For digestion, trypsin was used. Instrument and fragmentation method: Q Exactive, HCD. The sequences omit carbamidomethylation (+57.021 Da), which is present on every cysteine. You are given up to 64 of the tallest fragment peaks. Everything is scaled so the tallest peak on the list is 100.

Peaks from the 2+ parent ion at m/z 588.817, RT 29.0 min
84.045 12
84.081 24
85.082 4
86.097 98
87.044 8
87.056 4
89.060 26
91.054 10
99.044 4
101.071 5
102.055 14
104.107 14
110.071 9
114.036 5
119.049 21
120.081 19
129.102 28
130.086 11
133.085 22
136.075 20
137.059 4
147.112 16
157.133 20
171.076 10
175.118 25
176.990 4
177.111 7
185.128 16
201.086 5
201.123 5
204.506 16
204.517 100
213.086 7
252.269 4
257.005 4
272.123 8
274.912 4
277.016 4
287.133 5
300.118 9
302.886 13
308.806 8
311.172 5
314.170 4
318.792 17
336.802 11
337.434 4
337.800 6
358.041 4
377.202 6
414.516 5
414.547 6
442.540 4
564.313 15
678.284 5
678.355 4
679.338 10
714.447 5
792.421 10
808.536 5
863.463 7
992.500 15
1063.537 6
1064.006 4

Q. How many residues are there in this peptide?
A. The peptide has 10 residues.

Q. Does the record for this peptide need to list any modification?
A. No, none to report.

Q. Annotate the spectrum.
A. immonium L/I = 86.097, y1 = 175.118, a2 = 157.133, immonium F = 120.081, b2 = 185.128, y4 = 564.313, y8 = 992.500, immonium E = 102.055, immonium E-H2O = 84.045, y5 = 679.338, y6 = 792.421, internal AEA = 272.123, y7 = 863.463, y9 = 1063.537, y2-NH3 = 287.133, b3 = 314.170

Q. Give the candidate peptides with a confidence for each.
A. LAEALDLFER
Confidence in the match: 0.99